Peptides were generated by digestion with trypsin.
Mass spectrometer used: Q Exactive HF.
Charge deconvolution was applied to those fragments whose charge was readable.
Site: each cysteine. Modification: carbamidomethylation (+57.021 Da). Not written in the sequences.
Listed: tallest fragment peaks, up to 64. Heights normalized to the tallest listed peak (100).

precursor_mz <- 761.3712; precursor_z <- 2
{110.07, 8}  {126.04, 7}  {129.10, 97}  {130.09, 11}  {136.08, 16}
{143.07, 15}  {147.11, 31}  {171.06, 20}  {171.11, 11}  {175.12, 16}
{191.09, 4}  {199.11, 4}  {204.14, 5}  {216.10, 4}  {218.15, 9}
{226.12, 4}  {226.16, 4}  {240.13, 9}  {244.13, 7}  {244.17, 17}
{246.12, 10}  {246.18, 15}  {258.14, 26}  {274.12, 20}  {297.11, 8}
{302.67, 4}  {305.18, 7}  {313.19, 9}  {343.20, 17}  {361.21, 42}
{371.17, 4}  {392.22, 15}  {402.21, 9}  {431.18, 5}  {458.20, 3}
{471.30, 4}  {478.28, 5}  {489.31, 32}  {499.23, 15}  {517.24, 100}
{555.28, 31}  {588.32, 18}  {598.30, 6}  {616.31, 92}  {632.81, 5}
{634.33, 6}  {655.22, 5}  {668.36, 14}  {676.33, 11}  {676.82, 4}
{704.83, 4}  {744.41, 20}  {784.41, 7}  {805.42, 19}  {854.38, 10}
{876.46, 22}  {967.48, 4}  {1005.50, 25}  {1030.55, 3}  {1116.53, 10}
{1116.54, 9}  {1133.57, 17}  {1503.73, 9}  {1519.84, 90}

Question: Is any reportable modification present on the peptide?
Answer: No modification to report.

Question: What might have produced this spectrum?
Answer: LGSMQEAHIYSSAK
Chance of being right: 0.99

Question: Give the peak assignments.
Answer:
147.11,y1
218.15,y2
305.18,y3
392.22,y4
555.28,y5
668.36,y6
805.42,y7
876.46,y8
1005.50,y9
1133.57,y10
632.81,y11(2+)
676.33,y12(2+)
704.83,y13(2+)
171.11,b2
258.14,b3
517.24,b5
854.38,b8
967.48,b9
129.10,y1-H2O
130.09,y1-NH3
1116.53,y10-NH3
240.13,b3-H2O
371.17,b4-H2O
499.23,b5-H2O
110.07,Imm-H
136.08,Imm-Y

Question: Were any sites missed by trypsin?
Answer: No site was missed.